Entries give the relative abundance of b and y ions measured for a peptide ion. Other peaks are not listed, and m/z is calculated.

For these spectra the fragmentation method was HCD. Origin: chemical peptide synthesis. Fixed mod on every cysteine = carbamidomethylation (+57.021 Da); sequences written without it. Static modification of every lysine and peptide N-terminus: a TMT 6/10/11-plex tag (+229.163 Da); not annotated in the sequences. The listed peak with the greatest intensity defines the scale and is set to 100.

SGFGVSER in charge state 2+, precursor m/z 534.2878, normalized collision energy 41
175.119 100 y1
304.162 7 y2
317.202 13 b1
374.224 16 b2
391.194 7 y3
490.262 3 y4
521.292 23 b3
547.283 11 y5
578.314 92 b4
677.382 39 b5
694.352 7 y6
751.373 18 y7
764.414 22 b6

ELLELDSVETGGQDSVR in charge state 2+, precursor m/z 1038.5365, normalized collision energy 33
175.119 36 y1
274.187 5 y2
359.213 83 b1
361.219 100 y3
472.297 80 b2
476.246 7 y4
585.381 60 b3
661.326 7 y6
714.424 81 b4
718.348 15 y7
819.396 41 y8
827.508 37 b5
942.535 96 b6
948.438 22 y9
1047.506 9 y10
1128.635 18 b8
1134.539 94 y11
1249.566 38 y12
1257.678 26 b9
1358.725 8 b10
1362.650 37 y13
1415.747 3 b11
1491.692 33 y14
1604.776 19 y15
1715.854 9 b14
1717.860 11 y16

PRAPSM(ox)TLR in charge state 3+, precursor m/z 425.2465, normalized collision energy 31
175.119 100 y1
242.166 86 b2(2+)
277.684 29 b3(2+)
288.203 43 y2
360.689 29 y6(2+)
389.251 86 y3
443.244 14 b6(2+)
493.768 43 b7(2+)
550.310 29 b8(2+)
623.318 29 y5
720.371 14 y6

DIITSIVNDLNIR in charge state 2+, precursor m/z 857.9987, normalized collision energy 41
175.119 32 y1
288.203 7 y2
345.197 100 b1
402.246 6 y3
458.281 47 b2
515.330 69 y4
571.365 27 b3
630.357 5 y5
672.413 15 b4
744.400 5 y6
759.445 28 b5
843.468 7 y7
872.529 15 b6
956.552 5 y8
971.597 7 b7
1043.584 11 y9
1085.640 2 b8
1144.632 18 y10
1200.667 9 b9
1257.716 12 y11
1370.800 13 y12

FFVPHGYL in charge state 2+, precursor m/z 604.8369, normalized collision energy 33
132.102 1 y1
295.165 3 y2
352.187 1 y3
377.239 10 b1
429.247 53 b5(2+)
457.758 94 b6(2+)
489.246 5 y4
524.307 27 b2
539.290 18 b7(2+)
586.298 9 y5
623.375 100 b3
720.428 5 b4
857.487 4 b5
914.509 1 b6

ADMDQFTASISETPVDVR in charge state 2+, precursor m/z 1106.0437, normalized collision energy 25
175.119 8 y1
274.187 100 y2
301.207 4 b1
389.214 2 y3
416.234 17 b2
547.275 3 b3
585.336 9 y5
662.302 26 b4
686.383 11 y6
790.360 6 b5
815.426 1 y7
902.458 8 y8
937.429 5 b6
1015.542 2 y9
1038.476 4 b7
1102.574 4 y10
1109.513 5 b8
1173.611 3 y11
1196.546 2 b9
1274.659 3 y12
1309.630 4 b10
1421.727 1 y13
1525.704 2 b12
1549.786 3 y14
1626.752 1 b13
1937.900 2 b16